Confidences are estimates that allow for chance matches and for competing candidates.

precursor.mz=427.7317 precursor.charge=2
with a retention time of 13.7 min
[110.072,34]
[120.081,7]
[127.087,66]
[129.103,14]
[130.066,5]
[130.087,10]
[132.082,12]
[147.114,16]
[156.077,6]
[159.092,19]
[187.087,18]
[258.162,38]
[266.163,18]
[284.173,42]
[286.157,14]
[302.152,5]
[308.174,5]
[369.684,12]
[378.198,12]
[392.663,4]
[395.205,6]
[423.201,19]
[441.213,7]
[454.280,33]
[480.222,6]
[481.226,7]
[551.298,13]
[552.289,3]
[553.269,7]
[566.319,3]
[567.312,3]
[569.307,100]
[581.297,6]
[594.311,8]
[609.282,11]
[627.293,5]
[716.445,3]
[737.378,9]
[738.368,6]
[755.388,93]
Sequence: VWDGIHK (high, 99%)
Calculated mass: 853.4446 Da; Share of listed intensity explained: 71%; Bond coverage: 5 of 6; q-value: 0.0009; From protein: Phosphoribosylformylglycinamidine synthase subunit PurL (purL, A0A1M6J4M5); Position in protein: 823-829; Observed mass: 853.449 Da; Stretches of unproven order: G4-I5
Annotation: 147.114: y1 | 284.173: y2 | 454.280: y4 | 569.307: y5 | 755.388: y6 | 378.198: y6^2 | 286.157: b2 | 129.103: y1-H2O | 130.087: y1-NH3 | 266.163: y2-H2O | 551.298: y5-H2O | 737.378: y6-H2O | 369.684: y6-NH3^2 | 258.162: a2 | 308.174: internal GIH | 423.201: internal DGIH | 110.072: imm(H) | 159.092: imm(W)

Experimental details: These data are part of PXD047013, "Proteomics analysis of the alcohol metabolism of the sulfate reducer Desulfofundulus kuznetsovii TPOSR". This one is from Desulfofundulus sp. TPOSR. enzyme=trypsin. Instrument: Orbitrap Exploris 480; fragmentation: HCD.